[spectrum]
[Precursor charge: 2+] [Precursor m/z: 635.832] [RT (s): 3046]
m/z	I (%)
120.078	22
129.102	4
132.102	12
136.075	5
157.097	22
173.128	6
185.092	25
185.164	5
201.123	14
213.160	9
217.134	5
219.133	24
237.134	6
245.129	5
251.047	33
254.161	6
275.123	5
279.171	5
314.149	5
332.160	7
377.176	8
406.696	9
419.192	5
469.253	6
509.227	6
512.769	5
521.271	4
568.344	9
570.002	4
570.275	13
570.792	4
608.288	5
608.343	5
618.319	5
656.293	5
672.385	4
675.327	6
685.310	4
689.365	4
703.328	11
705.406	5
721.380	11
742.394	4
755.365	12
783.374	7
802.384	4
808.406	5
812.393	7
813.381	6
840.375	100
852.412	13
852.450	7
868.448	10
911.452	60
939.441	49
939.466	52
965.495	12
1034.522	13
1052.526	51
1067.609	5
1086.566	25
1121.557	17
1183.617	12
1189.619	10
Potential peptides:
  SPFSFHHVLSL [0.99]
Bond coverage: 10 of 10
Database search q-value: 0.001
Protein: Integrin beta-7 (ITGB7, P26010)
Location: 225-235
Species: Homo sapiens
Peak identities: 840.38 (b7) | 911.45 (a8) | 1052.53 (b9) | 939.44 (b8) | 1086.57 (y9) | 185.09 (b2) | 219.13 (y2) | 120.08 (imm. F) | 157.10 (a2) | 1121.56 (b10-H2O) | 201.12 (y2-H2O) | 1034.52 (b9-H2O) | 570.28 (b10^2+) | 1183.62 (y10) | 132.10 (y1) | 703.33 (b6) | 568.34 (y5) | 213.16 (internal-VL) | 332.16 (b3) | 675.33 (a6) | 509.23 (internal-SFHH) | 237.13 (internal-HV) | 314.15 (b3-H2O) | 217.13 (internal-PF-CO) | 185.16 (internal-VL-CO) | 275.12 (internal-HH) | 705.41 (y6) | 245.13 (internal-PF) | 419.19 (b4) | 685.31 (b6-H2O)

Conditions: In terms of species, the sample is from Homo sapiens. The sample: strain: C1R.B*07:02; material: B-lymphoblastoid cells; genotype: transfected with HLA-B*07:02; treatment: uninfected; extract: HLA class I peptides immunopurified with W6/32 antibody; fraction: pool 1. No digest: the peptides were measured without adding a protease. The measurements were made on Q Exactive.